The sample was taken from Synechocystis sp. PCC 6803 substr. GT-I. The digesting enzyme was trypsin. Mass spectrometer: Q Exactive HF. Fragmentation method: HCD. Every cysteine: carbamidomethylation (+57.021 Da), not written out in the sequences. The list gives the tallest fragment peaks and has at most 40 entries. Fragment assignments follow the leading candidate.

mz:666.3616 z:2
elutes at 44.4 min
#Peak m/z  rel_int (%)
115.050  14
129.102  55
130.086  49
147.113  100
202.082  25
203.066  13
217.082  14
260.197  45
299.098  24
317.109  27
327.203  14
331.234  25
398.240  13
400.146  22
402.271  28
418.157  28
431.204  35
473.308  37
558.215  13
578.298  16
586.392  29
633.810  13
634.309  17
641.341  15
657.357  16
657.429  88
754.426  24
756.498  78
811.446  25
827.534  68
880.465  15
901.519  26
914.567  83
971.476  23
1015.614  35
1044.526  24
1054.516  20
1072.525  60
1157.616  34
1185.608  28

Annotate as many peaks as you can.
{"y1+ +K": 147.11, "y2+ +L": 260.20, "y3+ +A": 331.23, "y4+ +A": 402.27, "y5+ +A": 473.31, "y6+ +L": 586.39, "y7+ +A": 657.43, "y8+ +V": 756.50, "y9+ +A": 827.53, "y10+ +S": 914.57, "y11+ +T": 1015.61, "b2+ +GG": 115.05, "b3+ +S": 202.08, "b4+ +D": 317.11, "b5+ +T": 418.16, "b13+": 1072.53, "b14+ +L": 1185.61, "y1-H2O+": 129.10, "y1-NH3+": 130.09, "b4-H2O+": 299.10, "b5-H2O+": 400.15, "b7-H2O+": 558.22, "b13-H2O+": 1054.52, "a13+": 1044.53, "a14+": 1157.62, "prec-H2O++": 657.36, "internal SD": 203.07, "internal DT": 217.08, "internal ALAA": 327.20}

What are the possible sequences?
1) GGSDTSAVALAAALK, probability 99%